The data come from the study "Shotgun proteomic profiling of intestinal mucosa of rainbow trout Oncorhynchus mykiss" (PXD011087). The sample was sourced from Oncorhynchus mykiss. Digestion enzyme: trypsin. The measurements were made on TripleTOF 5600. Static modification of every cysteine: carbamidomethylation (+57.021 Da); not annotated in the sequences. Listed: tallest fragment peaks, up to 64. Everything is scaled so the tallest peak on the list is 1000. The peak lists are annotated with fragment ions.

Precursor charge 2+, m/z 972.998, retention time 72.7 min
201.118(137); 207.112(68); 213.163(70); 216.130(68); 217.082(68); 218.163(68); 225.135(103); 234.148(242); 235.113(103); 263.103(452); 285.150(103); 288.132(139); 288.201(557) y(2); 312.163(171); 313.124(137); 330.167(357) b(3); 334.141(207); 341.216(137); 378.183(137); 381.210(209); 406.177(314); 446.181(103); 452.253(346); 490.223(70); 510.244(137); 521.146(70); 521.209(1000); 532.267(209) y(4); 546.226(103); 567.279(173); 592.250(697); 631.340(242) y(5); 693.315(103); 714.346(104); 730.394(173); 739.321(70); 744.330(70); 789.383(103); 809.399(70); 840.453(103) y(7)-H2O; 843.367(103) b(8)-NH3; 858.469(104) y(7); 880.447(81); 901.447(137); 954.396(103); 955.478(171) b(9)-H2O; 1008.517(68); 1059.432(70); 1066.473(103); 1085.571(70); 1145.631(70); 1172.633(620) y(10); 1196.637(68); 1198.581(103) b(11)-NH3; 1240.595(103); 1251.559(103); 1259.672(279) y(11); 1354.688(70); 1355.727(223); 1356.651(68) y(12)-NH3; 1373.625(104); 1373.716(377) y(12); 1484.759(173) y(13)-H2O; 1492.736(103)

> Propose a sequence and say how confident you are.
SLELENSSLNQVVEDLR
ID confidence: 0.99
Other contenders: none close